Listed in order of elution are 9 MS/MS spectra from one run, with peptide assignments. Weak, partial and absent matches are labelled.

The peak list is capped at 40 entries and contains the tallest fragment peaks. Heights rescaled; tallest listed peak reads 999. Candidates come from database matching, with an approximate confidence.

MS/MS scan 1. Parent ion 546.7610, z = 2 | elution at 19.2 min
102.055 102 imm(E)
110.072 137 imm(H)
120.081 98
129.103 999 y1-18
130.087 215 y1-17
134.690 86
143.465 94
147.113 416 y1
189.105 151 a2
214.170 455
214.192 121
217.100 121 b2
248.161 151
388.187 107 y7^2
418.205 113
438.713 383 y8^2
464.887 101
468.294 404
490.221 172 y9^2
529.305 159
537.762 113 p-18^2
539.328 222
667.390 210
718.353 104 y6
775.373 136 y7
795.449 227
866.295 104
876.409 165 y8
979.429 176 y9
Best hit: LCTGHEYAAK
Confidence: 99%
Could also be: none found
Chemical formula: C47H73N13O15S; Explained intensity: 58%

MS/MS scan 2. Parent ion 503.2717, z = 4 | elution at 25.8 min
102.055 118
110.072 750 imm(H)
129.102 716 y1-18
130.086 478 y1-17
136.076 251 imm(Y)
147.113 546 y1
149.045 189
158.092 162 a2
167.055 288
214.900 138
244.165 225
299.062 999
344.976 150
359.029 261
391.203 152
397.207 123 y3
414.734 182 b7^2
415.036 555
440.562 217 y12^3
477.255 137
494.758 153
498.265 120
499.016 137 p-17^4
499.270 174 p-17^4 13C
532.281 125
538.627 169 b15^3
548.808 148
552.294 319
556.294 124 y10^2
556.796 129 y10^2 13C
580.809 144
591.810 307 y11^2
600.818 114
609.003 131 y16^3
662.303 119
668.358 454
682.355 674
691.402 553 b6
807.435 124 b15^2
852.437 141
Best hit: NAIRVHHALATRASDYSK
Confidence: 90%
Could also be: none found
Chemical formula: C86H140N30O26; Explained intensity: 48%

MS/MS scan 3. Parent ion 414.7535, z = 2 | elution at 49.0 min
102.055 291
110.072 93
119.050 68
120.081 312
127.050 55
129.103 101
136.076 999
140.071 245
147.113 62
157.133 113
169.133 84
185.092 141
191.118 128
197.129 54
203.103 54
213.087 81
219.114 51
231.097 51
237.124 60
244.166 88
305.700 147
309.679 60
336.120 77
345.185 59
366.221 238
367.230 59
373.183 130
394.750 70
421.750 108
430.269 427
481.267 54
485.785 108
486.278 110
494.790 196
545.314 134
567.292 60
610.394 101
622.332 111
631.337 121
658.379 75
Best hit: no reliable match

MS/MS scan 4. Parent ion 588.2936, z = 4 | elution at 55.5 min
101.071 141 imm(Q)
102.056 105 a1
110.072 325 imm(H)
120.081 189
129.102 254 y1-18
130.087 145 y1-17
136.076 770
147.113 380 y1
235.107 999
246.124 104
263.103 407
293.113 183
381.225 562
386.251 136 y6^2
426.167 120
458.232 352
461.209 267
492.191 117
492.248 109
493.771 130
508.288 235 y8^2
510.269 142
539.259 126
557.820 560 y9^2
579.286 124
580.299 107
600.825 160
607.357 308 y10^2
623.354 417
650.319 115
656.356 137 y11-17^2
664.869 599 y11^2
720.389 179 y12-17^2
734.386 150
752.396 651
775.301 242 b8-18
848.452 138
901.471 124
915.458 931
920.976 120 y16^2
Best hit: EDGAHPADTQDVVEDALRQRK
Confidence: 90%
Could also be: none found
Chemical formula: C96H156N32O37; Explained intensity: 34%
Probably mixed in: DFYELEPHK [z=2] - b2 263.103, y3 381.225, b3 426.167, y4 510.269, y5 623.354, y6 752.396, y7 915.458

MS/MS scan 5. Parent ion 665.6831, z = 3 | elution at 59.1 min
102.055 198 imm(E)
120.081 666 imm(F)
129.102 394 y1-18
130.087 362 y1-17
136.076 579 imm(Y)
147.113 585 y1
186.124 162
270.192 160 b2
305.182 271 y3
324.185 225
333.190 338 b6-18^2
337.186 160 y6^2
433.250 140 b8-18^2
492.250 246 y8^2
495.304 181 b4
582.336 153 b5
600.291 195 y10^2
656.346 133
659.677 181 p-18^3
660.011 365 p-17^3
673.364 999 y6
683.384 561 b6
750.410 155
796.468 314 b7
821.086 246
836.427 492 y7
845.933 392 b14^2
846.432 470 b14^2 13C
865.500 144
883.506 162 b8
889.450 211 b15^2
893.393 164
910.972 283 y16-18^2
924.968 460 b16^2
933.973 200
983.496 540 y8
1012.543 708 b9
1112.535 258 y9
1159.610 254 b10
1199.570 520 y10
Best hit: RIPQSTLSEFYPRDSAK
Confidence: 99%
Could also be: none found
Chemical formula: C88H139N25O28; Explained intensity: 89%

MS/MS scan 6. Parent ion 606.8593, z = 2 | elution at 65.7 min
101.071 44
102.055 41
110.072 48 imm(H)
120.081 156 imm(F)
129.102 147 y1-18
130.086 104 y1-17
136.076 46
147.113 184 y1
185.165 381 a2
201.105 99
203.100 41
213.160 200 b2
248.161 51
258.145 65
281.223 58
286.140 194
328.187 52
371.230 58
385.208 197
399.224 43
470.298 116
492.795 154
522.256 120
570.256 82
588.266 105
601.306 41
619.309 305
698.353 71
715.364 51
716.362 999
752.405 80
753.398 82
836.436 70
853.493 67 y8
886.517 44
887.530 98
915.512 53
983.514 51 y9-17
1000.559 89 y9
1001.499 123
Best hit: VLFTALNHGLK
Confidence: 90%
Could also be: none found
Chemical formula: C57H93N15O14; Explained intensity: 28%

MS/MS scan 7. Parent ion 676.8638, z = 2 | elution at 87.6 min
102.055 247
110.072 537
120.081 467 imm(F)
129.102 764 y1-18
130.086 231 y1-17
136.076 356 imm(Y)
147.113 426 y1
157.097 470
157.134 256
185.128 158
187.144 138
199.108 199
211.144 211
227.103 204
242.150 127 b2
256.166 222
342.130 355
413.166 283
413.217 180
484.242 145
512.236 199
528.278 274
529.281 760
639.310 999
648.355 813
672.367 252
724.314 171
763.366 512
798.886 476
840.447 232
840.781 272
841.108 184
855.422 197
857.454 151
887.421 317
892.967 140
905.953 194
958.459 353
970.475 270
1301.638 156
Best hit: IQIYLTDPDFK
Confidence: 50%
Could also be: none of these 50%

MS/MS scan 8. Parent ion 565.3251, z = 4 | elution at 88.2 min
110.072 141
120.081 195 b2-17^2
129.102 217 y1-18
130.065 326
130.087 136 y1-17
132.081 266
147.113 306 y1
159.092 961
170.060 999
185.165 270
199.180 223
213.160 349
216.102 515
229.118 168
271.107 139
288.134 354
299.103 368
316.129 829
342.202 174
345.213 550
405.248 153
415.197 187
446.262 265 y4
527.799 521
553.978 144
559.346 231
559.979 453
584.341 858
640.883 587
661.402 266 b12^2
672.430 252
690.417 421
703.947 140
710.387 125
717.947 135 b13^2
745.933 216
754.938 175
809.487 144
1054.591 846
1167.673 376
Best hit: VRTIIIRSEVPGIFCAGADLK
Confidence: 60%
Could also be: none of these 40%
Probably mixed in: WEVLIGSTHILTPTK [z=3] - b2 316.129, y3 345.213, b3 415.197, y5 559.346, y6 672.430, y7 809.487, y10 1054.591, y11 1167.673

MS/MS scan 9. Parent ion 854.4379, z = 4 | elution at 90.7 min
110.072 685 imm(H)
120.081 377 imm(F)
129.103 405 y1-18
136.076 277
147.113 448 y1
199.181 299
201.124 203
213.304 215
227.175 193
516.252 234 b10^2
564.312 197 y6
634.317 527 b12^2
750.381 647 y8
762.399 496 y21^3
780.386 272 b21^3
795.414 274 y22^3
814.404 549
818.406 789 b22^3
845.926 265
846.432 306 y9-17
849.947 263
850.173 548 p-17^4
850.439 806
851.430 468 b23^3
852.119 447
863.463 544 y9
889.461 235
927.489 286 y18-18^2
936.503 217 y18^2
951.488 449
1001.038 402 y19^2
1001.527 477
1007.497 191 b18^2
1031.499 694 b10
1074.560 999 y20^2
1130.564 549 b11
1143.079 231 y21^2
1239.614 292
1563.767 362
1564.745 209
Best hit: LGIRGSNTCEVHFENTRVPVENVLGEVGGGFK
Confidence: 90%
Could also be: none found
Chemical formula: C148H236N44O47S; Explained intensity: 66%

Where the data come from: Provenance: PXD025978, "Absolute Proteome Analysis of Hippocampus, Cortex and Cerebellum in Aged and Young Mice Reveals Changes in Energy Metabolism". Organism(s): Mus musculus. Protease for the digest: trypsin. How were the spectra acquired? On Q Exactive HF, using HCD.